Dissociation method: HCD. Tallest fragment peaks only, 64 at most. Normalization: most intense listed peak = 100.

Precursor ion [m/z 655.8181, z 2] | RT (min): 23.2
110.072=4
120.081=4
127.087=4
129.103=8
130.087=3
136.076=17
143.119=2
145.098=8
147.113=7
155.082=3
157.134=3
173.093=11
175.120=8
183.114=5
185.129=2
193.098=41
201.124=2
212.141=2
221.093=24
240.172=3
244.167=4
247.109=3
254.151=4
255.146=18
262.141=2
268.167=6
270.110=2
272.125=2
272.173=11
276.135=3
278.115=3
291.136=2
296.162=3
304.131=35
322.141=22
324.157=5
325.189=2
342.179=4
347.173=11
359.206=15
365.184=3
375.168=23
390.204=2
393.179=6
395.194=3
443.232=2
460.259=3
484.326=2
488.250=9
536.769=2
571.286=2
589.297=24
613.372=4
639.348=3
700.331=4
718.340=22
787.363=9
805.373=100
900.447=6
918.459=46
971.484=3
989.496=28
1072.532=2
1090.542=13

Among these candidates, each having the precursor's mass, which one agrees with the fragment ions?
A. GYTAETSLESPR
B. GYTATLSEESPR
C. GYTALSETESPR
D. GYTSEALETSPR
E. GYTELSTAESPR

The answer is C. Compare the matched b and y ions: 10 for A, 10 for B, 13 for C, 9 for D and 8 for E.

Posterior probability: 99%
Identified fragments: 805.37 -> y7; 918.46 -> y8; 193.10 -> a2; 304.13 -> b3-H2O; 989.50 -> y9; 221.09 -> b2; 589.30 -> y5; 375.17 -> b4-H2O; 322.14 -> b3; 718.34 -> y6; 255.15 -> y2-NH3; 136.08 -> imm(Y); 359.21 -> y3; 1090.54 -> y10; 272.17 -> y2; 173.09 -> int(TA); 787.36 -> y7-H2O; 488.25 -> y4; 175.12 -> y1; 145.10 -> int(TA-CO); 900.45 -> y8-H2O; 393.18 -> b4; 183.11 -> int(LS-H2O); 342.18 -> y3-NH3; 700.33 -> y6-H2O; 157.13 -> int(AL-CO); 971.48 -> y9-H2O; 155.08 -> int(TA-H2O); 365.18 -> a4; 1072.53 -> y10-H2O; 536.77 -> y10-H2O^2+; 201.12 -> int(LS); 571.29 -> y5-H2O; 185.13 -> int(AL)